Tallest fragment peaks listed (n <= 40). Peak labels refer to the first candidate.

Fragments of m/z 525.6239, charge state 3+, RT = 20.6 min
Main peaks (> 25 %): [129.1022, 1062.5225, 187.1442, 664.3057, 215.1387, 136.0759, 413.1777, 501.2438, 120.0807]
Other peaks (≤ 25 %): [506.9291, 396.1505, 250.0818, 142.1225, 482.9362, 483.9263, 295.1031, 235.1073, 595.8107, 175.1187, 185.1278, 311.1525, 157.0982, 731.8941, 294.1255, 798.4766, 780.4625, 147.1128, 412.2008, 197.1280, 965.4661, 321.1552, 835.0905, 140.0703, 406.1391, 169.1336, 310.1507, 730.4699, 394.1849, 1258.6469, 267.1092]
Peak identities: y1+ at 175.1187, y3+ at 501.2438, y4+ at 664.3057, y7+ at 965.4661, y8+ at 1062.5225, y9++ at 595.8107, b2+ at 215.1387, b8+ at 798.4766, y2-NH3+ at 321.1552, b2-H2O+ at 197.1280, b8-H2O+ at 780.4625, a2+ at 187.1442, imm. Y at 136.0759
Plausible peptides:
1) ITGLKPSTIYYYR: 0.99
Monoisotopic mass: 1573.8504 Da | Intensity explained: 46% | Bond coverage: 8 of 12 | Neutral mass: 1573.850 Da

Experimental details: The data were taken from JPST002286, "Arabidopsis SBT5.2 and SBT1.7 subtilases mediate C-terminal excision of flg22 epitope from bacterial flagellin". Experimental condition: organism: Arabidopsis thaliana; strain: Columbia; material: native 2D gel piece of submerged culture medium; genotype: wild type; medium: B5 liquid medium with 1% sucrose; extract: in-gel Lys-C/trypsin digest. The protease used was trypsin. Acquisition: HCD on Q Exactive.